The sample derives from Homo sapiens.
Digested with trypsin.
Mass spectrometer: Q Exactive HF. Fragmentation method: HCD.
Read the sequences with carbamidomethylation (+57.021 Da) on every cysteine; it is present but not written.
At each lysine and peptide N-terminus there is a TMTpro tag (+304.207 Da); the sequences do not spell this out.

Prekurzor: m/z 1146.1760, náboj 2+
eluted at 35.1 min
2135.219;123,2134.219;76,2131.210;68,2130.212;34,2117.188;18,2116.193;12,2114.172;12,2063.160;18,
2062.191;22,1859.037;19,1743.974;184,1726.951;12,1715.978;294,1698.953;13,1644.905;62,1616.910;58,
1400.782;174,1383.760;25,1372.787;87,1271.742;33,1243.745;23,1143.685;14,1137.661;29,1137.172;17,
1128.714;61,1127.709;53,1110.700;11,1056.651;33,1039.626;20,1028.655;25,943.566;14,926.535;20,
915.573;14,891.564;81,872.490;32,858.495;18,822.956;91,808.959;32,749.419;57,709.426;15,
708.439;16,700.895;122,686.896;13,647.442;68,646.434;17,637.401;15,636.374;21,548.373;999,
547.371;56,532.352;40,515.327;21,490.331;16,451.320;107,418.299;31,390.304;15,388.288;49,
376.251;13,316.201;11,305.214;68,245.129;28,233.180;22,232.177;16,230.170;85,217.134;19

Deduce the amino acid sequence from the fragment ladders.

Charge 2+ and m/z 1146.1760 put the neutral mass of the precursor at 2290.337 Da.

Reading from the C-terminal end, the y series starts at water plus a proton (19.018):
y1 451.320: +432.302 = K(+304.21)
y2 548.373: +97.053 = P
y3 647.442: +99.069 = V
y5 891.564: +244.122 = maybe F + P, or L/I + M; order not shown
Delta (MH+ - last y): 1399.78 = a stretch that the mass alone does not identify

b ladder as read from the N-terminus, with a proton (1.007) as the base:
b1 376.251: +375.244 = A with the terminal +304.21
b2 532.352: +156.101 = R
b 943.566: +411.214 = a stretch that the mass alone does not identify
b 1056.651: +113.085 = L/I
b 1143.685: +87.034 = S
b 1271.742: +128.057 = Q
b 1400.782: +129.040 = E
b 1644.905: +244.123 = maybe F + P, or L/I + M; order not shown
b 1743.974: +99.069 = V
Step from the last b ion to MH+ less water: 529.36 = maybe K(+304.21) + P; order not shown

Sequence with mass gaps: AR{411.214}LSQE{244.123}VPK. L stands for leucine or isoleucine, which have the same mass.

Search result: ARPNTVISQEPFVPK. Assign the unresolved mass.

411.214 = PNTV (calculated 411.212)
244.123 = PF (calculated 244.121)
Total: 2290.329 Da calculated, 2290.337 Da from the precursor.

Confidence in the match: secure
Ion assignments: 548.373 [y(2)], 1715.978 [a(13)], 1743.974 [b(13)], 1400.782 [b(10)], 700.895 [b(10)++], 451.320 [y(1)], 822.956 [b(12)++], 1372.787 [a(10)], 891.564 [y(5)], 305.214 [tag ion], 647.442 [y(3)], 1644.905 [b(12)], 1616.910 [a(12)], 749.419 [b(11)++], 532.352 [b(2)], 1271.742 [b(9)], 1056.651 [b(7)], 872.490 [b(13)++], 1137.661 [prec-NH3++], 245.129 [internal PF], 1383.760 [b(10)-NH3], 1028.655 [a(7)], 1243.745 [a(9)], 515.327 [b(2)-NH3], 636.374 [b(9)++], 1039.626 [b(7)-NH3], 926.535 [b(6)-NH3], 217.134 [internal PF-CO], 1137.172 [prec-H2O++], 1143.685 [b(8)], 943.566 [b(6)], 915.573 [a(6)], 376.251 [b(1)], 1726.951 [b(13)-NH3]